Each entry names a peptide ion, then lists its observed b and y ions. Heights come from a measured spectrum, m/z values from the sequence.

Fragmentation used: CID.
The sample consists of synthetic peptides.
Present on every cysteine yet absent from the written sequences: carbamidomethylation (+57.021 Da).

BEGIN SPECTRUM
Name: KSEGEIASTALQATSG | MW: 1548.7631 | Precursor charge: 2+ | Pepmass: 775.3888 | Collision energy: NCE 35
ProductMz|rel. int.|assignment
264.119|6|y3
335.156|9|y4
345.177|3|b3
402.198|2|b4
452.225|1|b9^2+
463.215|16|y5
487.743|2|b10^2+
531.241|11|b5
544.285|7|b11^2+
576.299|16|y6
608.314|26|b12^2+
643.833|100|b13^2+
644.325|100|b6
647.336|12|y7
694.357|59|b14^2+
715.362|59|b7
737.873|42|b15^2+
748.384|27|y8
802.394|17|b8
835.416|21|y9
903.442|24|b9
906.453|16|y10
974.479|30|b10
1019.537|6|y11
1087.563|47|b11
1148.579|1|y12
1205.601|2|y13
1215.622|47|b12
1286.659|36|b13
1334.643|1|y14
1387.706|1|b14
END SPECTRUM

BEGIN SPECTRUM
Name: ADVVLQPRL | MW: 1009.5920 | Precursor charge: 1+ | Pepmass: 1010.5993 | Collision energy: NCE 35
ProductMz|rel. int.|assignment
286.140|1|b3
288.203|1|y2
385.208|3|b4
385.256|3|y3
498.292|1|b5
513.314|1|y4
626.351|2|b6
626.398|2|y5
723.404|1|b7
725.467|1|y6
824.535|100|y7
879.505|3|b8
939.562|1|y8
END SPECTRUM

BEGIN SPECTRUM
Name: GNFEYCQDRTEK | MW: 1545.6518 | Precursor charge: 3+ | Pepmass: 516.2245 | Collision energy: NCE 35
ProductMz|rel. int.|assignment
147.113|1|y1
172.072|7|b2
189.105|1|y3^2+
267.156|1|y4^2+
276.155|1|y2
319.140|5|b3
324.669|1|y5^2+
377.203|1|y3
388.698|3|y6^2+
448.183|2|b4
468.714|8|y7^2+
533.304|1|y4
550.245|75|y8^2+
585.735|1|b9^2+
611.246|1|b5
614.767|40|y9^2+
636.259|1|b10^2+
688.301|100|y10^2+
700.780|1|b11^2+
771.277|1|b6
776.390|1|y6
899.335|1|b7
END SPECTRUM

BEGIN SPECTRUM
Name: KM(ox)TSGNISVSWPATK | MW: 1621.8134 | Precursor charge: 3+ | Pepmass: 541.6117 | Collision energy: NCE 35
ProductMz|rel. int.|assignment
160.102|1|y3^2+
189.096|1|b3^2+
208.629|1|y4^2+
248.160|2|y2
261.123|1|b5^2+
276.138|1|b2
301.668|1|y5^2+
318.145|2|b6^2+
319.198|1|y3
345.184|6|y6^2+
374.687|22|b7^2+
377.185|2|b3
394.719|8|y7^2+
416.250|28|y4
418.203|33|b8^2+
438.235|10|y8^2+
464.217|2|b4
467.737|27|b9^2+
494.777|6|y9^2+
511.253|40|b10^2+
521.239|8|b5
580.309|1|y11^2+
602.330|37|y5
604.292|13|b11^2+
623.825|1|y12^2+
635.282|18|b6
652.819|2|b12^2+
674.349|2|y13^2+
688.337|5|b13^2+
689.362|100|y6
738.861|20|b14^2+
747.867|3|y14^2+
748.366|18|b7
788.430|26|y7
835.398|8|b8
875.462|21|y8
934.466|3|b9
988.546|1|y9
1021.498|1|b10
1207.578|1|b11
END SPECTRUM

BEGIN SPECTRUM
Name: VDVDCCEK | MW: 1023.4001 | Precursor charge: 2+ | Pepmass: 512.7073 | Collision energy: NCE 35
ProductMz|rel. int.|assignment
147.113|1|y1
215.103|29|b2
276.155|1|y2
298.612|1|y4^2+
314.171|9|b3
356.125|1|y5^2+
405.660|25|y6^2+
429.198|10|b4
436.186|6|y3
463.173|2|y7^2+
589.229|2|b5
596.217|25|y4
711.244|74|y5
749.259|1|b6
810.312|100|y6
878.302|5|b7
925.339|24|y7
END SPECTRUM

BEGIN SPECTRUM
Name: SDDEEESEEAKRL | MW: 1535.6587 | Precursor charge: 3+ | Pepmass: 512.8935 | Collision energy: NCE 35
ProductMz|rel. int.|assignment
203.066|12|b2
244.171|1|y4^2+
288.203|1|y2
308.692|1|y5^2+
318.093|6|b3
373.214|1|y6^2+
416.730|11|y7^2+
447.136|4|b4
481.251|22|y8^2+
487.335|2|y4
545.772|29|y9^2+
576.178|1|b5
610.294|18|y10^2+
616.378|1|y5
625.239|1|b11^2+
667.807|100|y11^2+
703.289|1|b12^2+
705.221|1|b6
725.321|11|y12^2+
745.420|1|y6
792.253|1|b7
832.452|1|y7
921.296|1|b8
961.495|1|y8
1050.338|1|b9
1121.375|1|b10
END SPECTRUM

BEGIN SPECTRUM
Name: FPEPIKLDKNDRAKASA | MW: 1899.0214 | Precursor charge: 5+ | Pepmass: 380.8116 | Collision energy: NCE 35
ProductMz|rel. int.|assignment
177.087|1|y2
224.132|1|y5^2+
240.133|1|y7^3+
245.128|1|b2
248.124|1|y3
302.182|2|y6^2+
320.846|3|y9^3+
356.705|1|b6^2+
356.874|1|b9^3+
359.188|1|y10^3+
359.696|1|y7^2+
374.171|2|b3
376.219|1|y4
394.889|1|b10^3+
396.883|1|y11^3+
413.247|1|b7^2+
416.717|4|y8^2+
433.231|1|b11^3+
439.581|100|y12^3+
447.256|1|y5
470.761|1|b8^2+
477.276|1|y13^3+
480.765|1|y9^2+
485.265|1|b12^3+
508.944|1|b13^3+
534.808|1|b9^2+
538.278|1|y10^2+
552.641|1|y15^3+
584.308|1|b5
594.820|1|y11^2+
603.357|1|y6
658.868|1|y12^2+
712.403|1|b6
715.410|1|y13^2+
718.384|1|y7
825.487|1|b7
828.457|1|y15^2+
832.427|1|y8
940.514|1|b8
960.522|1|y9
1075.549|1|y10
END SPECTRUM

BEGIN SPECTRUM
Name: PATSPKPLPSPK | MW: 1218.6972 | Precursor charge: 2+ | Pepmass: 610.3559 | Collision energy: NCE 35
ProductMz|rel. int.|assignment
244.166|35|y2
270.145|11|b3
331.198|7|y3
340.192|2|b7^2+
357.177|14|b4
396.734|3|b8^2+
428.250|21|y4
432.271|13|y8^2+
445.261|8|b9^2+
454.230|6|b5
475.787|11|y9^2+
488.777|6|b10^2+
526.311|52|y10^2+
537.303|15|b11^2+
541.334|4|y5
561.830|31|y11^2+
582.325|26|b6
638.387|35|y6
679.377|2|b7
766.482|9|y7
792.461|46|b8
863.535|100|y8
889.514|26|b9
950.567|39|y9
976.546|71|b10
1051.615|27|y10
1073.599|6|b11
1122.652|4|y11
END SPECTRUM

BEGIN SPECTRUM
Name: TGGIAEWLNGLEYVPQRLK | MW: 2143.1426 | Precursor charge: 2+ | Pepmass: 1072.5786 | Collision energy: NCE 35
ProductMz|rel. int.|assignment
329.182|1|b4
400.219|3|b5
416.298|2|y3
529.262|2|b6
544.357|2|y4
573.338|1|y9^2+
641.409|100|y5
715.341|4|b7
715.412|4|y12^2+
740.478|17|y6
808.451|7|y13^2+
828.425|6|b8
872.973|8|y14^2+
903.541|22|y7
908.491|12|y15^2+
942.468|5|b9
993.544|11|y17^2+
999.489|6|b10
999.526|6|b18^2+
1022.055|3|y18^2+
1032.584|19|y8
1112.573|3|b11
1145.668|5|y9
1202.689|19|y10
1241.616|6|b12
1316.732|25|y11
1404.679|7|b13
1429.816|16|y12
1503.748|17|b14
1600.801|2|b15
1615.896|11|y13
1728.859|1|b16
1744.938|3|y14
1815.975|2|y15
1884.960|1|b17
1998.044|1|b18
END SPECTRUM

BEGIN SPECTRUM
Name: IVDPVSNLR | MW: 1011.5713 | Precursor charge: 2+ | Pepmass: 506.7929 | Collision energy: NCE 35
ProductMz|rel. int.|assignment
175.119|1|y1
213.160|28|b2
245.143|1|y4^2+
288.203|1|y2
294.677|1|y5^2+
328.187|35|b3
343.203|10|y6^2+
400.717|38|y7^2+
402.246|3|y3
425.239|1|b4
450.251|2|y8^2+
489.278|6|y4
524.308|2|b5
588.346|2|y5
611.340|1|b6
685.399|57|y6
725.383|1|b7
800.426|100|y7
838.467|1|b8
899.495|3|y8
END SPECTRUM

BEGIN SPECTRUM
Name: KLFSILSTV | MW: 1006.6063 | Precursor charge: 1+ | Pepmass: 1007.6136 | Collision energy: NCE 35
ProductMz|rel. int.|assignment
389.255|7|b3
419.250|1|y4
476.287|3|b4
532.334|1|y5
589.371|30|b5
619.366|3|y6
702.455|74|b6
766.435|2|y7
789.487|58|b7
879.519|1|y8
890.535|100|b8
END SPECTRUM

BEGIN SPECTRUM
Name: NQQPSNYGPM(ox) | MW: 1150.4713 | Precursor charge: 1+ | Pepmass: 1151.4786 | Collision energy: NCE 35
ProductMz|rel. int.|assignment
371.167|1|b3
468.220|1|b4
483.191|5|y4
555.252|1|b5
597.234|4|y5
669.295|4|b6
684.266|1|y6
781.319|100|y7
832.358|26|b7
889.380|9|b8
909.377|12|y8
986.433|2|b9
1037.436|5|y9
END SPECTRUM

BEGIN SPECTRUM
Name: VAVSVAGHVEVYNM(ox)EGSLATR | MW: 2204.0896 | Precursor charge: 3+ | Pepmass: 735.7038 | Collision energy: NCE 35
ProductMz|rel. int.|assignment
270.181|5|b3
274.164|1|y5^2+
276.167|18|y2
347.204|28|y3
357.213|9|b4
361.203|1|b8^2+
367.196|3|y7^2+
410.737|5|b9^2+
440.713|11|y8^2+
456.282|7|b5
460.288|25|y4
475.259|10|b10^2+
497.735|38|y9^2+
524.793|30|b11^2+
527.319|6|b6
547.320|24|y5
579.266|85|y10^2+
584.340|2|b7
604.341|95|y6
606.325|25|b12^2+
628.801|37|y11^2+
663.346|27|b13^2+
693.322|21|y12^2+
721.399|12|b8
742.856|1|y13^2+
801.385|30|b15^2+
811.386|6|y14^2+
820.468|9|b9
839.896|19|y15^2+
873.412|21|b17^2+
875.415|37|y16^2+
880.419|23|y8
924.949|12|y17^2+
929.954|21|b18^2+
949.510|35|b10
968.465|42|y18^2+
994.462|36|y9
1017.999|40|y19^2+
1048.579|100|b11
1157.526|20|y10
1211.642|33|b12
1256.594|1|y11
1325.685|6|b13
1385.637|1|y12
1472.720|1|b14
END SPECTRUM

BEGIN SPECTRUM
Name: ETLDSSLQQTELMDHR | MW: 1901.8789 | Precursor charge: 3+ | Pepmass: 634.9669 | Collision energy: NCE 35
ProductMz|rel. int.|assignment
214.106|1|y3^2+
231.098|1|b2
279.626|1|y4^2+
312.178|2|y2
336.168|1|y5^2+
344.182|1|b3
400.690|1|y6^2+
427.205|1|y3
451.213|3|y7^2+
459.209|1|b4
515.243|4|y8^2+
546.241|3|b5
558.245|23|y4
579.272|14|y9^2+
671.329|3|y5
679.330|63|y11^2+
722.846|100|y12^2+
746.357|1|b7
780.360|75|y13^2+
800.372|1|y6
836.902|28|y14^2+
864.891|1|b15^2+
874.415|1|b8
887.425|2|y15^2+
901.420|1|y7
1029.478|1|y8
1103.521|1|b10
END SPECTRUM